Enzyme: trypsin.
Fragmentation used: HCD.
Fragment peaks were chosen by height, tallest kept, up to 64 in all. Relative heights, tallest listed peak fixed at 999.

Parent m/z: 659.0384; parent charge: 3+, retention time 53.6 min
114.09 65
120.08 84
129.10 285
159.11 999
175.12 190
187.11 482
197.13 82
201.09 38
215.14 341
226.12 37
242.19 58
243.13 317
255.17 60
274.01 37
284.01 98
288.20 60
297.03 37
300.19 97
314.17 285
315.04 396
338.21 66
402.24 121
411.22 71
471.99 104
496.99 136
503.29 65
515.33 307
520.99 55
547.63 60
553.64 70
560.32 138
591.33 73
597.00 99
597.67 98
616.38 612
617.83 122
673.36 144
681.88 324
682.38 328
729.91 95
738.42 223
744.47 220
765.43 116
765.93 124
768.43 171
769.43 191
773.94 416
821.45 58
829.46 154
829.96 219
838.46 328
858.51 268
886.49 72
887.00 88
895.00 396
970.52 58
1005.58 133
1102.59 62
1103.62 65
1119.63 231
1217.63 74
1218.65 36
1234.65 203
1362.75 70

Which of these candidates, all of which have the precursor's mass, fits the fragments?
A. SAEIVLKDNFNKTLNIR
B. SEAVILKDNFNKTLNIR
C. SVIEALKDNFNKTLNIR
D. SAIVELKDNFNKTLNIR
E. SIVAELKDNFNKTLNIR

C
b and y ions that find a matching peak: 17 for A, 17 for B, 22 for C, 17 for D and 19 for E.

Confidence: secure
Fragment ions: 120.08: immonium F, 159.11: a2, 175.12: y1, 187.11: b2, 197.13: int. TL-H2O, 201.09: int. EA, 215.14: int. TL, 242.19: int. LK, 243.13: int. IE, 288.20: y2, 300.19: b3, 314.17: int. IEA, 402.24: y3, 411.22: b4-H2O, 503.29: y8(2+), 515.33: y4, 560.32: y9(2+), 597.00: y15(3+), 616.38: y5, 617.83: y10(2+), 673.36: y11-NH3(2+), 681.88: y11(2+), 682.38: y11(2+) iso1, 729.91: y12-NH3(2+), 738.42: y12(2+), 744.47: y6, 765.43: y13-NH3(2+), 765.93: y13-NH3(2+) iso1, 773.94: y13(2+), 829.46: y14-H2O(2+), 829.96: y14-NH3(2+), 838.46: y14(2+), 858.51: y7, 886.49: y15-NH3(2+), 887.00: y15-NH3(2+) iso1, 895.00: y15(2+), 970.52: b9, 1005.58: y8, 1102.59: y9-NH3, 1119.63: y9, 1217.63: y10-NH3, 1234.65: y10, 1362.75: y11